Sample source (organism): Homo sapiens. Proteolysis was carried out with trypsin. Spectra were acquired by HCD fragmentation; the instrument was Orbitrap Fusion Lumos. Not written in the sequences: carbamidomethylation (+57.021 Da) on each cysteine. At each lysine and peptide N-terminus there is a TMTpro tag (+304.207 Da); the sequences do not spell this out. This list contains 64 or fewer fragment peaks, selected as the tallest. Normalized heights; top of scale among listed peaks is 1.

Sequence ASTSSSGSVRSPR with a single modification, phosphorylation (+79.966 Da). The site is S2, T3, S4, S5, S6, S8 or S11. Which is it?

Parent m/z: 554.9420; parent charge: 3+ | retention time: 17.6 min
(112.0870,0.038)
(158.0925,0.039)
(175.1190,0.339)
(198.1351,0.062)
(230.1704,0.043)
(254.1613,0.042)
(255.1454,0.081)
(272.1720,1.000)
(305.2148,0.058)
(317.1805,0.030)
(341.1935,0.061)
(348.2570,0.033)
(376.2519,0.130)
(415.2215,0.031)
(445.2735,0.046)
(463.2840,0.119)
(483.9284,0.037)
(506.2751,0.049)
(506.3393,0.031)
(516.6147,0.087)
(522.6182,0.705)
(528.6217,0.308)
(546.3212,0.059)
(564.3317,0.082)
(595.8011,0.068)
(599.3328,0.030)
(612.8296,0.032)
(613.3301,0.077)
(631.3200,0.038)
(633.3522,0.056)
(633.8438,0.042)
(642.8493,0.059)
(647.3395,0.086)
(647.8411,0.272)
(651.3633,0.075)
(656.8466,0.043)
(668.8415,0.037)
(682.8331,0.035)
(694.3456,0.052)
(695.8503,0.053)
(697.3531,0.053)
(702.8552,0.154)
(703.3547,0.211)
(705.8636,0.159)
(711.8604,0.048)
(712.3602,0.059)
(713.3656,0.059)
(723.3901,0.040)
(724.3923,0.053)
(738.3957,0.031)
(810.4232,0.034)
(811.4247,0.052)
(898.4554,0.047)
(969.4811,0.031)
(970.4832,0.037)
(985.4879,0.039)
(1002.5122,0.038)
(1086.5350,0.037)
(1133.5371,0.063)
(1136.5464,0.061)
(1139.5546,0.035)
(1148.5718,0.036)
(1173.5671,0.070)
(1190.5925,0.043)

ASTSSSGSVRS(ph)PR, with S11 as the site. Ion evidence (b10^2+ at 612.8296, y5 at 694.3456 and b8 at 969.4811) fits S11, not S8. b10^2+ at 612.8296, y5 at 694.3456 and b8 at 969.4811 will fit S11 but will not fit S6. The site that agrees with b10^2+ at 612.8296, y5 at 694.3456 and b5 at 738.3957 is S11 and not S5.

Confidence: 0.99
Peak assignments: 175.1190 (y1) | 272.1720 (y2) | 694.3456 (y5) | 376.2519 (b1) | 463.2840 (b2) | 564.3317 (b3) | 651.3633 (b4) | 738.3957 (b5) | 969.4811 (b8) | 612.8296 (b10^2+) | 158.0925 (y1-NH3) | 254.1613 (y2-H2O) | 255.1454 (y2-NH3) | 341.1935 (y3-H3PO4) | 445.2735 (b2-H2O) | 546.3212 (b3-H2O) | 633.3522 (b4-H2O) | 647.3395 (b11-H3PO4^2+) | 348.2570 (a1) | 112.0870 (imm R-NH3) | 305.2148 (intact tag) | 970.4832 (b8 13C)